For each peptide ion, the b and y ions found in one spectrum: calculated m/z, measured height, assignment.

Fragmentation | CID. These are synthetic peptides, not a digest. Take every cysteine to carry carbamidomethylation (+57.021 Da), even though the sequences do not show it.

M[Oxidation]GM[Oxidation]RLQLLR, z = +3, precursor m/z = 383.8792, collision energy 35
175.119; 7 = y1
201.147; 8 = y3^2
205.064; 7 = b2
254.604; 8 = b4^2
265.176; 8 = y4^2
288.203; 30 = y2
311.146; 18 = b5^2
352.100; 19 = b3
375.175; 80 = b6^2
399.769; 48 = y6^2
401.287; 82 = y3
431.717; 7 = b7^2
473.287; 36 = y7^2
488.259; 2 = b8^2
501.797; 100 = y8^2
508.201; 5 = b4
529.346; 37 = y4
621.285; 7 = b5
642.430; 2 = y5
749.343; 1 = b6

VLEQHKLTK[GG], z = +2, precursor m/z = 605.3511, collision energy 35
213.160; 30 = b2
261.156; 97 = y1
302.195; 1 = y4^2
304.164; 3 = b5^2
342.202; 15 = b3
362.203; 100 = y2
368.211; 1 = b6^2
370.724; 11 = y5^2
424.753; 9 = b7^2
434.754; 13 = y6^2
470.261; 15 = b4
475.287; 51 = y3
499.275; 94 = y7^2
555.817; 89 = y8^2
735.415; 44 = b6
740.441; 98 = y5
848.499; 63 = b7
868.500; 34 = y6
949.547; 87 = b8
997.543; 54 = y7
1110.627; 1 = y8

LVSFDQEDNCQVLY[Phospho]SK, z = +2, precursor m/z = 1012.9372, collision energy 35
447.260; 1 = b4
477.174; 90 = y3
546.233; 2 = y8^2
562.287; 13 = b5
590.259; 96 = y4
689.327; 37 = y5
690.346; 12 = b6
732.297; 6 = y11^2
789.811; 7 = y12^2
817.386; 11 = y6
819.388; 18 = b7
863.345; 27 = y13^2
906.861; 100 = y14^2
934.415; 22 = b8
956.395; 10 = y15^2
977.416; 32 = y7
1048.458; 9 = b9
1091.459; 43 = y8
1206.486; 70 = y9
1208.489; 11 = b10
1335.529; 26 = y10
1336.547; 26 = b11
1435.616; 46 = b12
1463.587; 6 = y11
1548.700; 46 = b13
1578.614; 25 = y12
1725.683; 4 = y13
1791.729; 35 = b14
1812.715; 6 = y14
1878.762; 8 = b15

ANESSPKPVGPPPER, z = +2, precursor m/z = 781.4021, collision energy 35
315.130; 3 = b3
401.214; 3 = y3
424.735; 3 = y8^2
489.194; 4 = b5
498.267; 5 = y4
537.309; 10 = y10^2
580.825; 7 = y11^2
595.320; 20 = y5
624.341; 21 = y12^2
652.341; 35 = y6
688.862; 9 = y13^2
714.342; 3 = b7
745.884; 4 = y14^2
751.410; 6 = y7
848.462; 100 = y8
910.463; 8 = b9
967.484; 4 = b10
976.557; 5 = y9
1064.537; 1 = b11
1073.610; 48 = y10
1160.642; 9 = y11
1161.590; 4 = b12
1247.674; 5 = y12
1387.685; 6 = b14